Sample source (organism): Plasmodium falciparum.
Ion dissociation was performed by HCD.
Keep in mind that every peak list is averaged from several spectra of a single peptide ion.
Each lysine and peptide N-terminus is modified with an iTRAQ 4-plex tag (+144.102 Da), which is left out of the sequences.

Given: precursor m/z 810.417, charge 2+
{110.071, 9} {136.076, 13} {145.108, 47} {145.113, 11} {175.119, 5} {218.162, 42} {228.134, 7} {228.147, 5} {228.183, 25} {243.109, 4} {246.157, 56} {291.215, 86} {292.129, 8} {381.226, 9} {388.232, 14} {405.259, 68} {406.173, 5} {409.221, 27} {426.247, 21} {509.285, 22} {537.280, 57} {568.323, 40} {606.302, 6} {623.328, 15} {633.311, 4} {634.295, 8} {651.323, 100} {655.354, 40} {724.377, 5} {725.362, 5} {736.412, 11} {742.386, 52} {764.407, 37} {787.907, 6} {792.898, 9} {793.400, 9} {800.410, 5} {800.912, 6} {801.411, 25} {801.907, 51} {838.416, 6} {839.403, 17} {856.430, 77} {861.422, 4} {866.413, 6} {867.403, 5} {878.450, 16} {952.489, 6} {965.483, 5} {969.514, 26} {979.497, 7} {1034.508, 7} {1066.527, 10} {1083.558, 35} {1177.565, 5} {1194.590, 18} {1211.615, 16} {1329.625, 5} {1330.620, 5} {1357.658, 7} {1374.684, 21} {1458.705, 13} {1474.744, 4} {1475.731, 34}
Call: TYQNINSSYNK
Reliability: very strong
Matched intensity: 86%; Residues the ladder does not order: none
Peak identities: b4 at 651.32; y1 at 291.22; y6 at 856.43; y2 at 405.26; b3 at 537.28; b1 at 246.16; y5 at 742.39; prec-17^2+ at 801.91; cleaved tag at 145.11; a1 at 218.16; y3 at 568.32; y4 at 655.35; b5 at 764.41; y8 at 1083.56; b2 at 409.22; y7 at 969.51; prec-18^2+ at 801.41; a3 at 509.29; y10 at 1374.68; y9-17 at 1194.59; y6-17 at 839.40; y9 at 1211.62; b6 at 878.45; a4 at 623.33; y2-17 at 388.23; immonium Y at 136.08; a5 at 736.41; y8-17 at 1066.53; a2 at 381.23; b4-17 at 634.30; YQ internal at 292.13; y10-17 at 1357.66; NI internal at 228.13; b8-18 at 1034.51; y7-17 at 952.49; y6-18 at 838.42; YQN internal at 406.17; y5-17 at 725.36; b10 13C at 1330.62; b7 at 965.48; b10 at 1329.63; y5-18 at 724.38; b4-18 at 633.31; b6-17 at 861.42; QN internal at 243.11